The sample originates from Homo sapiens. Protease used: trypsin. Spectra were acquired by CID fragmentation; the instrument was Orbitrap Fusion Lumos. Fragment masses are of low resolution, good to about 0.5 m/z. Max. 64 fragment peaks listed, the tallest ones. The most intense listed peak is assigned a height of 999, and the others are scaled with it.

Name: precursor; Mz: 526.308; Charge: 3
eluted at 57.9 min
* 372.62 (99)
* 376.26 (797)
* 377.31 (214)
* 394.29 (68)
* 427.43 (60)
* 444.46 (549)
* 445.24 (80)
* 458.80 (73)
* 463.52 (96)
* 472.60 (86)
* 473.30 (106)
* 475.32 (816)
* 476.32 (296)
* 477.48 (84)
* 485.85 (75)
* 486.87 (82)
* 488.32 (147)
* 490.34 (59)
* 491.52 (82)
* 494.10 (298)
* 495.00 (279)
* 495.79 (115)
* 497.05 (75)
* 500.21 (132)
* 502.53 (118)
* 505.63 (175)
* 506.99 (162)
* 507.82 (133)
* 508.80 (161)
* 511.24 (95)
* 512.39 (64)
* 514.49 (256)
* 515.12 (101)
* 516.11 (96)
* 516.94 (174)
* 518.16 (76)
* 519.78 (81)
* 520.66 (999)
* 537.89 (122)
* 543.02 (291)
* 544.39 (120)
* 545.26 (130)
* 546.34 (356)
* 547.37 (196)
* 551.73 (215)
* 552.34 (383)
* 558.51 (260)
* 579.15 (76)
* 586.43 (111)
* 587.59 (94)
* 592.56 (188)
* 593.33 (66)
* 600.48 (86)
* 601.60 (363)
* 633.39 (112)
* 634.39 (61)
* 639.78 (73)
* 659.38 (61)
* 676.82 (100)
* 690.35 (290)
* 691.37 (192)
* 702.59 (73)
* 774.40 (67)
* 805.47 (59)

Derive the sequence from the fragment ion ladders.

Precursor record: m/z 526.308 | charge 3+ | neutral mass 1575.902 Da.

Here is the y series, read from the C-terminus and starting from water plus a proton (19.018):
y1 376.26: +357.24 = K(+229.16)
y2 475.32: +99.06 = V
y3 546.34: +71.02 = A
y4 633.39: +87.05 = S
y5 690.35: +56.96 = G
y6 805.47: +115.12 = D
What remains between the final y ion and the whole peptide (MH+)? 771.44 = an open gap

That gives [771.44]DGSAVK[+229.1629]; these steps do not settle the rest.

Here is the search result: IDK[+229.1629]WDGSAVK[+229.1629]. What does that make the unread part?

771.44 = IDK[+229.1629]W (calculated 771.448)
The peptide's calculated mass is 1575.903 Da.

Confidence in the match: confident
Explained peaks:
mz,ion
376.26,y1
377.31,y1 isotope
444.46,b5++
475.32,y2
476.32,y2 isotope
520.66,precursor-H2O+++
546.34,y3
551.73,b8++
586.43,b3
601.60,b9++
633.39,y4
634.39,y4 isotope
690.35,y5
805.47,y6